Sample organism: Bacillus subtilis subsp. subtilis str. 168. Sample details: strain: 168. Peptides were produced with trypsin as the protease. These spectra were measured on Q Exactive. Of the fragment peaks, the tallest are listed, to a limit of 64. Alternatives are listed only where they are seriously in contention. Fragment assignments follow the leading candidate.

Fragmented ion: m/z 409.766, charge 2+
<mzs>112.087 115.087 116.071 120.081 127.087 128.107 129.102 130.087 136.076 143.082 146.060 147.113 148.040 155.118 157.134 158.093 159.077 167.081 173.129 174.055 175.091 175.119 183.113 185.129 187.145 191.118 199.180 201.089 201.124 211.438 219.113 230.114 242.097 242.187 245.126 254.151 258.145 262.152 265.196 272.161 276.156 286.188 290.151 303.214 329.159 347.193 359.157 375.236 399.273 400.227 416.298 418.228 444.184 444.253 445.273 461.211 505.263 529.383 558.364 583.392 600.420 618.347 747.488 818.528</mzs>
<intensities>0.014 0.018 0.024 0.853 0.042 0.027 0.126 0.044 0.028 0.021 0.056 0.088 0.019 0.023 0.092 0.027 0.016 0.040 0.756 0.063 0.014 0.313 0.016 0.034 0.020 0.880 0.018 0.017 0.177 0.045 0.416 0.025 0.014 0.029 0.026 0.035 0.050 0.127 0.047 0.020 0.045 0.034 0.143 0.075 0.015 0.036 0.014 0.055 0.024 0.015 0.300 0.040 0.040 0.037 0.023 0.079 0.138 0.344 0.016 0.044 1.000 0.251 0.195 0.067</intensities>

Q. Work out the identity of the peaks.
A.
175.119: y1
303.214: y2
416.298: y3
529.383: y4
265.196: y4++
600.420: y5
747.488: y6
219.113: b2
290.151: b3
158.093: y1-NH3
286.188: y2-NH3
399.273: y3-NH3
583.392: y5-NH3
191.118: a2
818.528: precursor
157.134: internal-AI-CO
185.129: internal-AI
242.187: internal-LK
112.087: immonium R-NH3
120.081: immonium F

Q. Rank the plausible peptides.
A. AFAILKR, probability 99%

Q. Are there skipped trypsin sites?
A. Missed sites: 1, after K6.

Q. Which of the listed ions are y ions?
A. y1, y2, y3, y4, y5 and y6.

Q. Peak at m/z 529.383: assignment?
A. m/z 529.383 is y4: the last 4 residues (ILKR), charge 1+.